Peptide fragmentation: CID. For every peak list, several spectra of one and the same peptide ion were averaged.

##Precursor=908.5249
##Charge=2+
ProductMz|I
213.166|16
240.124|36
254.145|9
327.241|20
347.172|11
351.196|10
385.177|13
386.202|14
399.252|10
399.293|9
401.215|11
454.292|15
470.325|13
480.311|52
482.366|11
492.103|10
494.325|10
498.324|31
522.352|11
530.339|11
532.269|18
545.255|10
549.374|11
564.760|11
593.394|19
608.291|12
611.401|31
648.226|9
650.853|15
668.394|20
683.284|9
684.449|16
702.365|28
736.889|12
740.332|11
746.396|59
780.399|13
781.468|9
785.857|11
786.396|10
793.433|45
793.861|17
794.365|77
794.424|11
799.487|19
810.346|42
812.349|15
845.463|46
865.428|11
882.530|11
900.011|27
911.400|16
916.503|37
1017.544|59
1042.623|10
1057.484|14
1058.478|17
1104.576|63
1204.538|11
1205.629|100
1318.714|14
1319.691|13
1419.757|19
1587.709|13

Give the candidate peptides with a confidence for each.
LVLATLTSTAVTIEDIR
Estimated probability: 0.99
Next best: none in contention

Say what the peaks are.
y4: 532.269
y6: 746.396
y7: 845.463
y8: 916.503
y9: 1017.544
y10: 1104.576
y11: 1205.629
y12: 1318.714
y13: 1419.757
b5: 498.324
b6: 611.401
b8: 799.487
y3-NH3: 386.202
y12-H2O 2+: 650.853
y14-H2O 2+: 736.889
y15-H2O 2+: 793.433
b5-H2O: 480.311
b6-H2O: 593.394
b8-H2O: 781.468
b9-H2O: 882.530
a5: 470.325
precursor-NH3 2+: 900.011
LATL internal: 399.252